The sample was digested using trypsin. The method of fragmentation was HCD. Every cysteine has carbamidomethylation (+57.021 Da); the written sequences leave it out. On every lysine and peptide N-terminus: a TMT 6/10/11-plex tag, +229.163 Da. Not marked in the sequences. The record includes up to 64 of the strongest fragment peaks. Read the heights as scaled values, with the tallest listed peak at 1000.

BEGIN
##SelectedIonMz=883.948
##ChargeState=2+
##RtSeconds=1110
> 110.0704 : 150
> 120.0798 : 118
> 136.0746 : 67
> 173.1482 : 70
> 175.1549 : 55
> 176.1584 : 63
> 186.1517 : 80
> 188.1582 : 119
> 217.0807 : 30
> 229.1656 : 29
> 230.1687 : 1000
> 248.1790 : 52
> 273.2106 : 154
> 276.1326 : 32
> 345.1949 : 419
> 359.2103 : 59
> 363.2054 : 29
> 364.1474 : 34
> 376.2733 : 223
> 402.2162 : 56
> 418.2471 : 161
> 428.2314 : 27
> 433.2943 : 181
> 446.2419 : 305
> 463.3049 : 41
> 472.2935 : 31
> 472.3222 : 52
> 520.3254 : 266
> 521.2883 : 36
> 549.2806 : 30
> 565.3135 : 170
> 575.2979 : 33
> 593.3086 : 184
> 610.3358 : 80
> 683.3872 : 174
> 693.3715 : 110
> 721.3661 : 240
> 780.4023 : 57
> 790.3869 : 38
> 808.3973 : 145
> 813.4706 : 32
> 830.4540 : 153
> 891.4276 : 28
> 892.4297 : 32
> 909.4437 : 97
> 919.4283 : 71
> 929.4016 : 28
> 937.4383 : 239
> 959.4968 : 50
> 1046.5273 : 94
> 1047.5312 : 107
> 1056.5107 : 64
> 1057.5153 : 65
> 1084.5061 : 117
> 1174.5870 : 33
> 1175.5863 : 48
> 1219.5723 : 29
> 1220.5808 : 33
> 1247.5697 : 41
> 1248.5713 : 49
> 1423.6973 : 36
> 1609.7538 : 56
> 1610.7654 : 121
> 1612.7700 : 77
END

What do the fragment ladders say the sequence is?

For the precursor at m/z 883.948 in charge state 2+, the neutral mass is 1765.881 Da.

y series, read from the C-terminus, starting from water plus a proton (19.018):
y1 376.2733: +357.2555 = K(+229.16)
y2 433.2943: +57.0210 = G
y3 520.3254: +87.0311 = S
y4 683.3872: +163.0618 = Y
y5 830.4540: +147.0668 = F
y6 959.4968: +129.0428 = E
y7 1046.5273: +87.0305 = S
y8 1174.5870: +128.0597 = Q
Going from the last y ion to the whole peptide (MH+): 592.30 = a gap that this step does not resolve

Reading from the N-terminal end, the b series starts at a proton (1.007):
b1 345.1949: +344.1876 = D with the terminal +229.16
b2 446.2419: +101.0470 = T
b3 593.3086: +147.0667 = F
b4 721.3661: +128.0575 = Q
b5 808.3973: +87.0312 = S
b6 937.4383: +129.0410 = E
b7 1084.5061: +147.0678 = F
b8 1247.5697: +163.0636 = Y
MH+ minus water minus the last b ion: 501.31 = a gap that this step does not resolve

The peptide DTFQSEFYSGK is the match, with a theoretical mass of 1765.893 Da.

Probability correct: 0.99
Identified fragments: 120.0798 imm. F, 136.0746 imm. Y, 217.0807 int SE, 230.1687 intact tag, 276.1326 int FQ, 345.1949 b1, 364.1474 int SEF, 376.2733 y1, 418.2471 a2, 428.2314 b2-H2O, 433.2943 y2, 446.2419 b2, 520.3254 y3, 565.3135 a3, 575.2979 b3-H2O, 593.3086 b3, 683.3872 y4, 693.3715 a4, 721.3661 b4, 780.4023 a5, 790.3869 b5-H2O, 808.3973 b5, 830.4540 y5, 909.4437 a6, 919.4283 b6-H2O, 937.4383 b6, 959.4968 y6, 1046.5273 y7, 1047.5312 y7 M+1, 1056.5107 a7, 1057.5153 a7 M+1, 1084.5061 b7, 1174.5870 y8, 1219.5723 a8, 1220.5808 a8 M+1, 1247.5697 b8, 1248.5713 b8 M+1